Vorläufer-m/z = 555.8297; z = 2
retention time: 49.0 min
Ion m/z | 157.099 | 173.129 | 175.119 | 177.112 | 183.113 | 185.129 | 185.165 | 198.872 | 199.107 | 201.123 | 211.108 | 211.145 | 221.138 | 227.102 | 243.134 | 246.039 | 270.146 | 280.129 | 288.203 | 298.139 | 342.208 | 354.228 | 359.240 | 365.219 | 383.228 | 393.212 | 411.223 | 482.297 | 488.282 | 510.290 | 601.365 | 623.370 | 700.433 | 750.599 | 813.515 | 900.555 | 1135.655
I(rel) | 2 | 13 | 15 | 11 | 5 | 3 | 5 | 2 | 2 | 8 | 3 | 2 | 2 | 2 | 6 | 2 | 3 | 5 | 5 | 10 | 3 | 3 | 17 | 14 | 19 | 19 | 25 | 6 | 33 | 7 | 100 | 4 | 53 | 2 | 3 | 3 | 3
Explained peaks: 601.37 y5 | 700.43 y6 | 488.28 y4 | 411.22 b4 | 393.21 b4-H2O | 383.23 a4 | 359.24 y3 | 175.12 y1 | 173.13 internal-SL-CO | 298.14 b3 | 201.12 internal-SL | 510.29 b5 | 482.30 a5 | 243.13 internal-LE | 183.11 a2 | 288.20 y2 | 280.13 b3-H2O | 623.37 b6 | 813.52 y7 | 185.13 internal-AI | 900.56 y8 | 270.15 a3 | 211.11 b2
Possible identities:
1. [-17.0265]-QVSLVLEAIR | 99%
Calculated mass: 1109.6445 Da; Matched intensity: 87%; Bond coverage: 8 of 9; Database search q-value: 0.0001; Precursor neutral mass: 1109.645 Da

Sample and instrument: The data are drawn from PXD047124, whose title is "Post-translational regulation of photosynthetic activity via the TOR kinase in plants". The sample under study is from Nicotiana benthamiana. Digested with trypsin. Acquired on Q Exactive with HCD.